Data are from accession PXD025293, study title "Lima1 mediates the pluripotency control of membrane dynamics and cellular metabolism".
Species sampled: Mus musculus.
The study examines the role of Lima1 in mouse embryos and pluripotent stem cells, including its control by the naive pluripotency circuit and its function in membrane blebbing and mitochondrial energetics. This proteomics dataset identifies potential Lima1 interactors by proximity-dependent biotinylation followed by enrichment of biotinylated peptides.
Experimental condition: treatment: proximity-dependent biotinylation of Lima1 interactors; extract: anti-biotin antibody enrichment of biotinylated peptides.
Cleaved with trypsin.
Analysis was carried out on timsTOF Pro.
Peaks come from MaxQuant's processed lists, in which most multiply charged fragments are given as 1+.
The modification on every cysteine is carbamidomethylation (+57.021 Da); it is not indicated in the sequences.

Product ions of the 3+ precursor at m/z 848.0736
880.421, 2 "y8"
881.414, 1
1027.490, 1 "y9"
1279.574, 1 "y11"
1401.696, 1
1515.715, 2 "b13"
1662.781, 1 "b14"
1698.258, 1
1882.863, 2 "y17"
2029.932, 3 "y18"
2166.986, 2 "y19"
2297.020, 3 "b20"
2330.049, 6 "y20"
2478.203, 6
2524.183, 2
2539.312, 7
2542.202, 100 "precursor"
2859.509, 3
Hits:
#1 VLYHFNLSTSTHDFPAM[Oxidation]FGDVK	85%
Modifications: oxidation on M17; Backbone bonds with an ion: 8 of 21; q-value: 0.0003; Measured neutral mass: 2541.199 Da; Cleavage: one end was not made by the enzyme